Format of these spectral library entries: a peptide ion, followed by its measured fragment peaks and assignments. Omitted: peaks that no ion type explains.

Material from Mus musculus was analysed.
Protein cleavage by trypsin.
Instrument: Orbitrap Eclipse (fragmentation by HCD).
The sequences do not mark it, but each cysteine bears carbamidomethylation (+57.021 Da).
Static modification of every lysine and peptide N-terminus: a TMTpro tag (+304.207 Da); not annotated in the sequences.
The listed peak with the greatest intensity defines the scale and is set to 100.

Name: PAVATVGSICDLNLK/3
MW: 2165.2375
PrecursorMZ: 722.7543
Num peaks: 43
173.129 4 int(TV-CO)
200.139 4 int(LN-CO)
201.123 7 int(TV)
228.134 4 int(LN)
248.070 5 int(CD-CO)
274.122 3 int(IC)
276.065 15 int(CD)
305.214 13 cleaved tag
361.155 4 int(SIC)
389.149 12 int(ICD)
445.309 2 a2
451.320 100 y1
473.304 34 b2
476.182 3 int(SICD)
503.192 2 int(CDLN)
544.377 5 a3
564.404 34 y2
572.373 53 b3
624.846 2 y8-H2O^2+
643.410 60 b4
660.435 3 y3-H2O
661.420 10 y3-NH3
678.447 48 y3
716.463 3 a5
726.447 36 b5-H2O
744.458 62 b5
774.505 10 y4-NH3
791.530 15 y4
815.531 6 a6
825.516 17 b6-H2O
843.526 25 b6
889.531 5 y5-NH3
900.548 18 b7
906.557 18 y5
959.584 5 a8
969.569 54 b8-H2O
987.579 25 b8
1048.582 3 y6-H2O
1049.562 11 y6-NH3
1066.588 25 y6
1082.653 12 b9-H2O
1323.730 5 y9
1375.721 4 b11
Match probability: 99%

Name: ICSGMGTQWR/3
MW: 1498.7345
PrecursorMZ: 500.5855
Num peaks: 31
158.093 7 y1-NH3
159.092 3 imm(W)
175.119 15 y1
305.215 28 cleaved tag
315.162 7 y5-H2O^2+
344.172 10 y2-NH3
361.199 13 y2
390.304 21 a1
418.299 73 b1
472.231 7 y3-NH3
489.257 18 y3
550.334 5 a2
578.329 20 b2
590.305 16 y4
629.316 28 y5-H2O
630.300 4 y5-NH3
637.367 4 a3
647.326 100 y5
665.362 15 b3
694.388 7 a4
704.372 8 b4-H2O
722.383 73 b4
760.356 10 y6-H2O
778.366 24 y6
817.377 9 y7-H2O
825.428 3 a5
835.388 20 y7
853.423 4 b5
904.408 7 y8-H2O
910.445 3 b6
922.420 18 y8
Match probability: 99%

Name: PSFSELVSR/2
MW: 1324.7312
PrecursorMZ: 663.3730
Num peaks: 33
112.087 5 imm(R-NH3)
120.081 3 imm(F)
158.092 9 y1-NH3
175.119 44 y1
245.124 19 y2-NH3
262.151 12 y2
305.214 22 cleaved tag
330.166 4 int(SEL)
344.193 8 y3-NH3
361.219 9 y3
364.150 3 int(FSE)
456.292 3 y4-H2O
461.306 4 a2
474.303 53 y4
477.234 3 int(FSEL)
489.299 16 b2
603.346 8 y5
618.357 7 b3-H2O
636.368 23 b3
654.368 33 p-H2O^2+
690.378 14 y6
705.389 9 b4-H2O
723.399 17 b4
824.446 8 a5
834.431 6 b5-H2O
837.447 18 y7
852.442 100 b5
906.469 3 y8-H2O
924.478 18 y8
937.531 9 a6
947.509 3 b6-H2O
965.525 60 b6
1064.594 19 b7
Match probability: 99%

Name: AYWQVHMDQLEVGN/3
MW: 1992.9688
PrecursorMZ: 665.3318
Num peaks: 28
110.071 45 imm(H)
136.076 10 imm(Y)
159.092 13 imm(W)
173.056 78 y2-NH3
190.082 55 y2
289.151 12 y3
305.214 22 cleaved tag
375.133 6 int(MDQ)
376.252 21 b1
384.134 11 int(HMD)
512.193 17 int(HMDQ)
536.289 7 b6-H2O^2+
539.315 39 b2
545.294 58 b6^2+
610.815 21 b7^2+
659.819 6 b8-NH3^2+
668.328 73 b8^2+
668.829 84 b8^2+ 13C
697.397 8 a3
725.395 28 b3
732.357 74 b9^2+
788.899 16 b10^2+
825.456 9 a4
835.440 6 b4-H2O
853.452 75 b4
924.527 13 a5
952.521 100 b5
1089.578 9 b6
Match probability: 99%